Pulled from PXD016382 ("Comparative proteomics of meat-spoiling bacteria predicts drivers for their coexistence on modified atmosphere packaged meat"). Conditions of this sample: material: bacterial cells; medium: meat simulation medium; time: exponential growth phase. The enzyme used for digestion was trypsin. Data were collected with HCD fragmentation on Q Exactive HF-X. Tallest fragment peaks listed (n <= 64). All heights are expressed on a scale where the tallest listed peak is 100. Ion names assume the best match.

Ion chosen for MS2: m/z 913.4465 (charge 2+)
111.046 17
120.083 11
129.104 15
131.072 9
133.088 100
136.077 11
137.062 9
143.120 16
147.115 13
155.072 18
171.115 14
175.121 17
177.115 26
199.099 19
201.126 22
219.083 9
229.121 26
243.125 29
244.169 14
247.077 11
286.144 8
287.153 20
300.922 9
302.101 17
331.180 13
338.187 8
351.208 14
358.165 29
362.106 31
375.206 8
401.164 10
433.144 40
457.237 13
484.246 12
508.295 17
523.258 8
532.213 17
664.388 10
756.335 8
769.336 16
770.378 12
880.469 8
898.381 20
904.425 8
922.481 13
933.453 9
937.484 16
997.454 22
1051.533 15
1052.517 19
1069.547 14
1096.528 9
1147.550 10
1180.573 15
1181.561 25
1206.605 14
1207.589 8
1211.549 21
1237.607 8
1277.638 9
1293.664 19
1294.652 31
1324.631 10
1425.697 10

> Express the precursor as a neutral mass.
First m/z − 1.00728, then × 2: 1824.878 Da.

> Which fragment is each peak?
175.12 → y1
769.34 → y6
898.38 → y7
997.45 → y8
1096.53 → y9
1211.55 → y10
1324.63 → y11
1425.70 → y12
171.12 → b2
933.45 → y8-64
1147.55 → y10-64
484.25 → b5-18
143.12 → a2
120.08 → immonium F

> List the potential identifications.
{"GIETTLDVVEGM[Oxidation]QFDR": "99%"}
Looks chimeric with: DMDAVLENGSEGVGLYR/2 at m/z 912.93, with b2 247.08, y2 338.19, b3 362.11, b4 433.14, y4 508.30, b5 532.21, y6 664.39, y9 937.48, y10 1051.53, y11 1180.57, y12 1293.66